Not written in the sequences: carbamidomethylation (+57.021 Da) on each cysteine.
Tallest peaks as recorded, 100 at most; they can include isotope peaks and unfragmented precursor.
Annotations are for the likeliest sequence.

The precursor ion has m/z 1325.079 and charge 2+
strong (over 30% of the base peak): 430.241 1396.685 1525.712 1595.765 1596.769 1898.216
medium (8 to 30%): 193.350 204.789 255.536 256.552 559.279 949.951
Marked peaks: y4+ at 430.241; y5+ at 559.279; y14+ at 1595.765; y14+ isotope at 1596.769
Hits:
- TDGYDCGDAVAEFFSNVLEEPGTR | 60%

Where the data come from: Protease for the digest: trypsin. Fragment ions were generated by HCD.